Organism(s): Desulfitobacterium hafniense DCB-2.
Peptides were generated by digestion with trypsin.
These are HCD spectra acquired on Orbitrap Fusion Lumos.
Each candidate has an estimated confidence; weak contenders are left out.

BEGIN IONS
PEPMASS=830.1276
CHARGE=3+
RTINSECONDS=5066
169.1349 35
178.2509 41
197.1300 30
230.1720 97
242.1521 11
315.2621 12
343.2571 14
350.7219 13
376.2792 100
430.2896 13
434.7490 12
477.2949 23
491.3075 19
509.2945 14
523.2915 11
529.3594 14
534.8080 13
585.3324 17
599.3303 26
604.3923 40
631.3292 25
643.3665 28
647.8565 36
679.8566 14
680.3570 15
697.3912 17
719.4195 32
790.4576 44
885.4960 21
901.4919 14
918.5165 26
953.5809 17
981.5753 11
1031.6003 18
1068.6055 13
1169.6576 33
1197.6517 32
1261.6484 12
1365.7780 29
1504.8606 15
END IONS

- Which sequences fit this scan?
  [TMT6plex]-RVNEM[Oxidation]GLSEPVIQADLDK[TMT6plex] [confident, 99%]

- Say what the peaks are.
  230.1720 tag ion
376.2792 y(1)
491.3075 y(2)
523.2915 b(7) 2+
604.3923 y(3)
631.3292 b(9) 2+
679.8566 b(10) 2+
680.3570 b(10) 2+ iso1
719.4195 y(4)
790.4576 y(5)
901.4919 y(6)-NH3
918.5165 y(6)
981.5753 b(7)-CH4SO
1031.6003 y(7)
1068.6055 b(8)-CH4SO
1197.6517 b(9)-CH4SO
1261.6484 b(9)

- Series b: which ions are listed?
  b7, b9 and b10.